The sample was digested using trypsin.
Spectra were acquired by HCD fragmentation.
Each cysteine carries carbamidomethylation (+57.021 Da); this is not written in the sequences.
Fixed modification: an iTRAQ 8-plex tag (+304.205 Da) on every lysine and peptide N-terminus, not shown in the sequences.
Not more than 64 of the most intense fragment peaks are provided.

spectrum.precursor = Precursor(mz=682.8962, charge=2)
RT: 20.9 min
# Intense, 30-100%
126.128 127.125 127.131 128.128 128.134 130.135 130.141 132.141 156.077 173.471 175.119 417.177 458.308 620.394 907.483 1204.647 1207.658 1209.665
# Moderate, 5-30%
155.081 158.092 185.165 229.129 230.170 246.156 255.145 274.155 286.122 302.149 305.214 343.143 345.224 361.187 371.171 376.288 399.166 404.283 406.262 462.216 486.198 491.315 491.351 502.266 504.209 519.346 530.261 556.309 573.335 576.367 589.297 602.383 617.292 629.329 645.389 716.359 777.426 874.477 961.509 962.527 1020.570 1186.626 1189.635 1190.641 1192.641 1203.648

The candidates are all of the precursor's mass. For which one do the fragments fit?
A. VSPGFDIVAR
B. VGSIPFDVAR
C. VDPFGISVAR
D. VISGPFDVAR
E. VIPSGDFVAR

The answer is A.

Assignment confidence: very high
Fragment ions: y1-NH3 at 158.092; y1 at 175.119; y2-NH3 at 229.129; y2 at 246.156; int. PGF at 302.149; cleaved tag at 305.214; y3 at 345.224; a1 at 376.288; b1 at 404.283; int. PGFD at 417.177; y4 at 458.308; b2 at 491.315; int. PGFDI at 530.261; y5-NH3 at 556.309; y5 at 573.335; int. PGFDIV at 629.329; b4 at 645.389; y7 at 777.426; y8 at 874.477; b6 at 907.483; y9 at 961.509; y9 iso1 at 962.527; b7 at 1020.570